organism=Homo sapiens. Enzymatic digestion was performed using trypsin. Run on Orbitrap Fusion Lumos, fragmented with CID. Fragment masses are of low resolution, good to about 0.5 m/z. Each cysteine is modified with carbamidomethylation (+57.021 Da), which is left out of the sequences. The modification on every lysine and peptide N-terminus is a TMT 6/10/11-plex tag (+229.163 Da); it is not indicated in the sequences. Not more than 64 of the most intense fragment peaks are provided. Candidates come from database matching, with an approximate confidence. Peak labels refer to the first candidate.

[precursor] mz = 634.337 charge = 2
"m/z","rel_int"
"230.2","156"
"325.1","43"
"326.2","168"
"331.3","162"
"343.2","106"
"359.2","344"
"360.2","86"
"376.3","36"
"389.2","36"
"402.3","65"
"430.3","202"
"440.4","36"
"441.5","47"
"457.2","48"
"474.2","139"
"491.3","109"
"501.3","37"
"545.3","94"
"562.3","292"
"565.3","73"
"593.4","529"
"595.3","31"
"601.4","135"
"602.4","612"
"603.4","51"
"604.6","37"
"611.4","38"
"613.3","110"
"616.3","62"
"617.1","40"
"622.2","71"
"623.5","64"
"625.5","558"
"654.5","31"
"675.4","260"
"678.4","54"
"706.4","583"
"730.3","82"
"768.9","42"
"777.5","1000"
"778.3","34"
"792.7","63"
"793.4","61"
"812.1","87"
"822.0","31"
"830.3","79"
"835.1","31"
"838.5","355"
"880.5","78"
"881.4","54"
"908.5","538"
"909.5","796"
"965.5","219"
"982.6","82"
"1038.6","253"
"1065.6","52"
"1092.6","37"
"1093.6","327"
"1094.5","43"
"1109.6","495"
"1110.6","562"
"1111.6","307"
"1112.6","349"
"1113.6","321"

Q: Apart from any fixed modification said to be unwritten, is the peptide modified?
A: No, nothing to report.

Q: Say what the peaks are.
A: 360.2: y3 +GQR, 491.3: y4 +M, 562.3: y5 +A, 675.4: y6 +I, 838.5: y7 +Y, 909.5: y8 +A, 359.2: b1 +E, 430.3: b2 +A, 593.4: b3 +Y, 706.4: b4 +I, 777.5: b5 +A, 908.5: b6 +M, 965.5: b7 +G, 1093.6: b8 +Q, 343.2: y3-NH3, 474.2: y4-NH3, 545.3: y5-NH3, 331.3: a1, 402.3: a2, 565.3: a3, 678.4: a4, 880.5: a6, 1065.6: a8, 625.5: prec-H2O 2+, 778.3: b5 13C, 1094.5: b8 13C

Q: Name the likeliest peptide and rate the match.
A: EAYIAMGQR
Assignment confidence: 99%
Close rivals: none in contention

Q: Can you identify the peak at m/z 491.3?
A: The ion observed at m/z 491.3 is y4. It represents the last 4 residues (MGQR), charge 1+.

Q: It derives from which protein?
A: General transcription factor IIE subunit 1 (GTF2E1, P29083), residues 424 to 432.

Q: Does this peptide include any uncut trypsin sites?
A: There are none.

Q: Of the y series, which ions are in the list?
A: y3, y4, y5, y6, y7 and y8.